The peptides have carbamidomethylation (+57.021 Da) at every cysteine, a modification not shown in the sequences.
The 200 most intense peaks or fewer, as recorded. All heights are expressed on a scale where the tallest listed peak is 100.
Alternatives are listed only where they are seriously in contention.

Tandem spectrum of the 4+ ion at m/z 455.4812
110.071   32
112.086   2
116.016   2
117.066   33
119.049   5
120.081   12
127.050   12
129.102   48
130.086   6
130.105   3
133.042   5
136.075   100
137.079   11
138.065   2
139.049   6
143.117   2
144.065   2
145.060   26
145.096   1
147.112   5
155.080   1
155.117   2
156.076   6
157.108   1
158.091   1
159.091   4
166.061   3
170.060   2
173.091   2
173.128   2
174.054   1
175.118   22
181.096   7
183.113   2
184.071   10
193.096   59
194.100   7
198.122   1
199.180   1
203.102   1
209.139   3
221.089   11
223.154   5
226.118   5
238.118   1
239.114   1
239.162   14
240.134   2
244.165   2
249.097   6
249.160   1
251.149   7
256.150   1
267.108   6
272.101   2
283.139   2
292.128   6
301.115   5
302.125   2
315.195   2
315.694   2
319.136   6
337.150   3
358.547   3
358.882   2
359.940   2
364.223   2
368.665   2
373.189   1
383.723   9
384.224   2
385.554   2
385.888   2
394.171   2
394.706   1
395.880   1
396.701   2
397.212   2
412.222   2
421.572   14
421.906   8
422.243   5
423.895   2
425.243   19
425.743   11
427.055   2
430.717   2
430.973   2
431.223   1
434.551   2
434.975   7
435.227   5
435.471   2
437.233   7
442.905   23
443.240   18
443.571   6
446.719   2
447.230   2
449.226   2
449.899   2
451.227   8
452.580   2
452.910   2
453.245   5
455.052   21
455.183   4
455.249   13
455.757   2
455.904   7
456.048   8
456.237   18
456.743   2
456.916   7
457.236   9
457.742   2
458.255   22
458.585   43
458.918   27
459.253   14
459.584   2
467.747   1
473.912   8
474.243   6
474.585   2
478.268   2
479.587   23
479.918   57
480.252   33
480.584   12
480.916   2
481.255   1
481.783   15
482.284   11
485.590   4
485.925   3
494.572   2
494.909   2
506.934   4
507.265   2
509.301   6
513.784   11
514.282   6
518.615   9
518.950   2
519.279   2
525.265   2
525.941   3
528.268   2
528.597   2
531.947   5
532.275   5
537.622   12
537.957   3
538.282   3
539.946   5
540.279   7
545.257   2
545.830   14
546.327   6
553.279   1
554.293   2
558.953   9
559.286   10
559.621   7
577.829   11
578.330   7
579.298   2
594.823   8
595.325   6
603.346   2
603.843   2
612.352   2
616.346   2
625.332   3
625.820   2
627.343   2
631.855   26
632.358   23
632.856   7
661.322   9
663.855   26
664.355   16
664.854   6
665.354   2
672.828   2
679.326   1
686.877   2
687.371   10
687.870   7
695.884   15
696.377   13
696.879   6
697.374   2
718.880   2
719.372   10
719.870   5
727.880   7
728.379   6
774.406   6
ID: GSGYQGDKIM(ox)HAINRR
Match probability: 0.99
Mods: oxidation on M10 | Chemical formula: C75H123N27O24S | Calculated mass: 1817.8955 Da | Error: +0.1 ppm | Backbone bonds with an ion: 10 of 15 | Protein match: Dipeptidyl peptidase 4 (DPP4, P27487) | Position in protein: 582-597 | Organism: Homo sapiens | Neutral mass: 1817.896 Da | Order not fixed by the main ion series: G1-S2, I9-M10, A12-R15
Annotated peaks:
175.118  y1
315.195  y5++
383.723  y6++
256.150  y6+++
513.784  y8++
577.829  y9++
385.554  y9+++
423.895  y10+++
663.855  y11++
442.905  y11+++
727.880  y12++
485.590  y12+++
539.946  y13+++
558.953  y14+++
145.060  b2
157.108  y1-H2O
158.091  y1-NH3
612.352  y5-NH3
481.783  y8-CH4SO++
545.830  y9-CH4SO++
631.855  y11-CH4SO++
695.884  y12-CH4SO++
718.880  y12-H2O++
719.372  y12-NH3++
127.050  b2-H2O
184.071  b3-H2O
117.066  a2
451.227  precursor-NH3++++
301.115  internal QGD
110.071  Imm-H
112.086  Imm-R-NH3
136.075  Imm-Y
137.079  Imm-Y isotope
384.224  y6++ isotope
385.888  y9+++ isotope
443.240  y11+++ isotope
443.571  y11+++ 2nd isotope
482.284  y8-CH4SO++ isotope
485.925  y12+++ isotope
514.282  y8++ isotope
540.279  y13+++ isotope
546.327  y9-CH4SO++ isotope
559.286  y14+++ isotope
559.621  y14+++ 2nd isotope
578.330  y9++ isotope
632.358  y11-CH4SO++ isotope
632.856  y11-CH4SO++ 2nd isotope
664.355  y11++ isotope
664.854  y11++ 2nd isotope
665.354  y11++ 3rd isotope
719.870  y12-NH3++ isotope
728.379  y12++ isotope

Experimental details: The sample under study is from Homo sapiens. Experimental condition: material: urine; clinical group: healthy; extract: protein fraction (ultrafiltration retentate, digested); fraction: fraction 7-9; method: LC-MS/MS, Q Exactive. Fragment ions were generated by HCD.